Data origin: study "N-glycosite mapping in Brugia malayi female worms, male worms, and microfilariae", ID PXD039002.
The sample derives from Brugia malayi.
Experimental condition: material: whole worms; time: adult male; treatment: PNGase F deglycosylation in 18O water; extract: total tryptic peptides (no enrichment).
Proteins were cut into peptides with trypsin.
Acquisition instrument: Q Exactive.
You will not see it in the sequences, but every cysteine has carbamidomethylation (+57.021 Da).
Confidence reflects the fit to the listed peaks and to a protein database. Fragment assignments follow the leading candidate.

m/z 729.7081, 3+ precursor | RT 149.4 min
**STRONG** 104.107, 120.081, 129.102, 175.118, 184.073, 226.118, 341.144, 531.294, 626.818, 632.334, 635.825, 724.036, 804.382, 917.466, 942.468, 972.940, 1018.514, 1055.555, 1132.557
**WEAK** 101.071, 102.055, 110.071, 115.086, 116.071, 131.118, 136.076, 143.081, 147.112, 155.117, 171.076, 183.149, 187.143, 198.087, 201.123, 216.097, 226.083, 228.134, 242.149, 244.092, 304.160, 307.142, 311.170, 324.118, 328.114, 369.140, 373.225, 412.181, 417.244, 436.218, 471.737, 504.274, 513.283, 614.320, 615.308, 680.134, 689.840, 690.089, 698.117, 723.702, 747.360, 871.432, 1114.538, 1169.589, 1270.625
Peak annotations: imm. Q = 101.071 | imm. E = 102.055 | y(1) = 175.118 | internal NT-H2O = 198.087 | internal SL = 201.123 | internal NT = 216.097 | internal PQ = 226.118 | internal LN = 228.134 | internal QD = 244.092 | y(2) = 304.160 | internal PQD = 341.144 | b(3) = 373.225 | internal APQD = 412.181 | y(3) = 417.244 | b(8)^2+ = 436.218 | b(9)^2+ = 471.737 | y(4) = 504.274 | b(5)-H2O = 513.283 | b(5) = 531.294 | y(5)-H2O = 614.320 | y(5)-NH3 = 615.308 | b(12)-H2O^2+ = 626.818 | y(5) = 632.334 | b(12)^2+ = 635.825 | p-H2O^3+ = 723.702 | p-NH3^3+ = 724.036 | y(6) = 747.360 | y(7) = 804.382 | b(8) = 871.432 | y(8) = 917.466 | b(9) = 942.468 | y(9) = 1018.514 | b(10) = 1055.555 | y(10)-H2O = 1114.538 | y(10) = 1132.557 | b(11) = 1169.589
Proposed sequence: KLMSAPQDALNTLGDQSLER 99%
Modifications: none; Formula: C91H155N27O33S; Calculated monoisotopic mass: 2186.1001 Da; Matched intensity: 68%; Backbone bonds with an ion: 14 of 19; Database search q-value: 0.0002; Source protein: Adenylosuccinate lyase (bma-adsl-1, A0A0I9N4H5); Location: 310-329; Species: Brugia malayi; Measured neutral mass: 2186.102 Da; Residues the ladder does not order: K1-M3, S4-A5, P6-D8